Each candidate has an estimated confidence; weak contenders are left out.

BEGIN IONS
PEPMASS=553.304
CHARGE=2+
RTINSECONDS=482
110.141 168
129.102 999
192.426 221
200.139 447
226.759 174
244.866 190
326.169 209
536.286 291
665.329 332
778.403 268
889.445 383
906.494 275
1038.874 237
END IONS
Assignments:
536.286: y5
665.329: y6
778.403: y7
200.139: b2
129.102: y1-H2O
889.445: y8-NH3
Interpretation: AKQLEAGFNK
ID confidence: highly likely, 90%
Next best: -
Modifications: none
Molecular formula: C49H80N14O15
Monoisotopic mass: 1104.5928 Da
Backbone bonds with an ion: 4 of 9
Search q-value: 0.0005
Protein's organism: Eubacterium maltosivorans

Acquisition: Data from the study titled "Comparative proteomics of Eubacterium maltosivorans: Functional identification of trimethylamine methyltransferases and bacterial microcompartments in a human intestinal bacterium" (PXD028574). The sample derives from Eubacterium maltosivorans. Conditions of this sample: material: cells; medium: basal medium with 2.5 g/L peptone and 2.5 g/L yeast extract; treatment: carnitine; dose: 20 mM; time: late exponential phase. Proteolysis was carried out with trypsin. Note that the data were acquired on Orbitrap Exploris 480 with HCD fragmentation.